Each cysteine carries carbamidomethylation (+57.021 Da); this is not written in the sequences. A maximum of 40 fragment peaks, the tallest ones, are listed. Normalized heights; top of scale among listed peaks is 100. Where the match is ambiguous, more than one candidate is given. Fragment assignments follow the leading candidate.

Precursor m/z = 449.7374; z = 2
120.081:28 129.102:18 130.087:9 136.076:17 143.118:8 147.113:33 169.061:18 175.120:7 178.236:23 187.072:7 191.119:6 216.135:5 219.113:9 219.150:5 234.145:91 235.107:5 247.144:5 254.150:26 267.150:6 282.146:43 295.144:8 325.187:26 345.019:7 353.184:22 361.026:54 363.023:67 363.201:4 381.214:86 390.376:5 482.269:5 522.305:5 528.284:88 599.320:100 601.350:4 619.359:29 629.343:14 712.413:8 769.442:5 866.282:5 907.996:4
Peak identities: y(1) +K at 147.113; y(2) +S at 234.145; y(3) +F at 381.214; y(4) +F at 528.284; y(5) +A at 599.320; b(2) +EG at 187.072; y(1)-H2O at 129.102; y(1)-NH3 at 130.087; y(2)-H2O at 216.135; y(3)-H2O at 363.201; b(2)-H2O at 169.061; b(3)-H2O at 282.146; b(4)-H2O at 353.184; int(AF-CO) at 191.119; int(AF) at 219.113; int(FS) at 235.107; int(FF-CO) at 267.150; int(FF) at 295.144; imm. F at 120.081
Assignment: EGLAFFSK
Confidence: 99%
PTMs: none; Elemental formula: C43H63N9O12; Calculated mass: 897.4596 Da; Error: +0.7 ppm; Share of listed intensity explained: 64%; Protein match: Probable RNA-binding protein CG14230 (LOC113495090, A0A7E5VMD2); Precursor neutral mass: 897.460 Da

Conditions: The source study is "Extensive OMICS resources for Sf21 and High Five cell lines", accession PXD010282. The study's record names Spodoptera frugiperda and Trichoplusia ni. The sample: strain: High Five; material: cells; extract: tryptic peptides, high pH reversed-phase prefractionated; method: MaxQuant Andromeda peak list, HCD FTMS. Protease: trypsin. These are deconvoluted peaks, so an ion of higher charge, the precursor included, can appear at its 1+ m/z.